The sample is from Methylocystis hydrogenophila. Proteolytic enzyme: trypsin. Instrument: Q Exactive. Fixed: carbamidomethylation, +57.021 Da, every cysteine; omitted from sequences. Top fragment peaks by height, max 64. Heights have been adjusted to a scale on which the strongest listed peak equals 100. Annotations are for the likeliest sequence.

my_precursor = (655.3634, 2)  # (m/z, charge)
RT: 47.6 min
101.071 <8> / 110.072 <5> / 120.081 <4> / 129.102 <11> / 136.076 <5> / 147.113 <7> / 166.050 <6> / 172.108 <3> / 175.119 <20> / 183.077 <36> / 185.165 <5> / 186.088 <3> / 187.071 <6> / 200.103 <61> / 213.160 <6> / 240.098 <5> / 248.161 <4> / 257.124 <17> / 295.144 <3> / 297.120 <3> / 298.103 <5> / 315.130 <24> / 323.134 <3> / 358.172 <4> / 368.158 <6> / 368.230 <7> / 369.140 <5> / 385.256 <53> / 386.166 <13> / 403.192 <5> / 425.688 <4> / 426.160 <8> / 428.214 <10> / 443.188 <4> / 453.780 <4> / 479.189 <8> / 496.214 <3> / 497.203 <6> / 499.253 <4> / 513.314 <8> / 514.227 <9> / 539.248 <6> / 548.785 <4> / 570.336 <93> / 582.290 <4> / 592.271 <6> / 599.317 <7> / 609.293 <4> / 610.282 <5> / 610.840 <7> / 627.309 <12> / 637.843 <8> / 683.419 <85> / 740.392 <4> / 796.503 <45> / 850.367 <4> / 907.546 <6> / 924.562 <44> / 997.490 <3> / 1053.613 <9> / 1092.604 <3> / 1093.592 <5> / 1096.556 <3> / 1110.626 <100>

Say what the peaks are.
175.119 -> y1+ +R | 385.256 -> y3+ +PI | 513.314 -> y4+ +Q | 570.336 -> y5+ +G | 683.419 -> y6+ +I | 796.503 -> y7+ +I | 924.562 -> y8+ +Q | 1053.613 -> y9+ +E | 1110.626 -> y10+ +G | 200.103 -> b2+ +AQ | 257.124 -> b3+ +G | 386.166 -> b4+ +E | 514.227 -> b5+ +Q | 627.309 -> b6+ +I | 740.392 -> b7+ +I | 368.230 -> y3-NH3+ | 1093.592 -> y10-NH3+ | 610.840 -> y11-H2O++ | 183.077 -> b2-NH3+ | 240.098 -> b3-NH3+ | 368.158 -> b4-H2O+ | 369.140 -> b4-NH3+ | 496.214 -> b5-H2O+ | 497.203 -> b5-NH3+ | 609.293 -> b6-H2O+ | 610.282 -> b6-NH3+ | 172.108 -> a2+ | 358.172 -> a4+ | 599.317 -> a6+ | 186.088 -> int(QG) | 187.071 -> int(GE) | 297.120 -> int(QGE-H2O) | 315.130 -> int(QGE) | 428.214 -> int(GEQI) | 443.188 -> int(QGEQ) | 101.071 -> imm Q

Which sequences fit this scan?
- AQGEQIIGQPIR	0.99

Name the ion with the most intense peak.
m/z 1110.626: y10+, the last 10 residues (GEQIIGQPIR), charge 1+.

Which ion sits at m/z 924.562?
The peak at m/z 924.562 comes from y8+, that is, the last 8 residues (QIIGQPIR), charge 1+.

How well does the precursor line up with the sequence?
Against the calculated m/z of 655.3648, the error is -2.1 ppm.

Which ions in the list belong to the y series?
y1, y3, y4, y5, y6, y7, y8, y9 and y10.